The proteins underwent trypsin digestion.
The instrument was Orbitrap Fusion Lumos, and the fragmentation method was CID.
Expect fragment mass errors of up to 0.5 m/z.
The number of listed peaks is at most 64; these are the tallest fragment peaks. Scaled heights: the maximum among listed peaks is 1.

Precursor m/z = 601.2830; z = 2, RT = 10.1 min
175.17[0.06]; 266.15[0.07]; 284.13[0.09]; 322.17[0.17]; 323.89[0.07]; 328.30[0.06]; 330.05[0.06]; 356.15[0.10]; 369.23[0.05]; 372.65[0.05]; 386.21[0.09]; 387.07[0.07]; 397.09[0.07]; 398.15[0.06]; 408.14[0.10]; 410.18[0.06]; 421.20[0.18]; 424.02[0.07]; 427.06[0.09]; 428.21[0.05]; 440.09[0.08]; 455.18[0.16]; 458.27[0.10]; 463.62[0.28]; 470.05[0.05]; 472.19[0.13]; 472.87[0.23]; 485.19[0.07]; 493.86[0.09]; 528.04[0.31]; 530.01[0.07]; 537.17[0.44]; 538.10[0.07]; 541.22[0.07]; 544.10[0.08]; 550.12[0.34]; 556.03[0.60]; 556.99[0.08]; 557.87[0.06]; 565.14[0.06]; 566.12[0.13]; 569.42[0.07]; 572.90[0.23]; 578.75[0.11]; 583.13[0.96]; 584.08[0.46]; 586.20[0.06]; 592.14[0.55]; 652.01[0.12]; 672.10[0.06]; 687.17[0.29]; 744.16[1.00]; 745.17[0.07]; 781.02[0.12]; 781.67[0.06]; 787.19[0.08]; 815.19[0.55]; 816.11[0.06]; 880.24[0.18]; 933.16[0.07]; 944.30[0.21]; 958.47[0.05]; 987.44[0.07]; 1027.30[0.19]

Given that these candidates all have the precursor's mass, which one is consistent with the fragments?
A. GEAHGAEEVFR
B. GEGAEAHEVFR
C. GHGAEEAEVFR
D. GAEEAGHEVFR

D fits best. The b and y ions that match come to 11 for A, 11 for B, 10 for C and 19 for D.

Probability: 99%
Assigned peaks: 744.16 [y6] | 815.19 [y7] | 592.14 [precursor-H2O 2+] | 537.17 [y9 2+] | 550.12 [y4] | 687.17 [y5] | 463.62 [y8-H2O 2+] | 472.87 [y8 2+] | 572.90 [y10 2+] | 944.30 [y8] | 1027.30 [b10] | 421.20 [y3] | 880.24 [b9] | 322.17 [y2] | 781.02 [b8] | 652.01 [b7] | 458.27 [b5] | 408.14 [y7 2+] | 440.09 [b5-H2O] | 745.17 [y6 isotope] | 816.11 [y7 isotope] | 372.65 [y6 2+]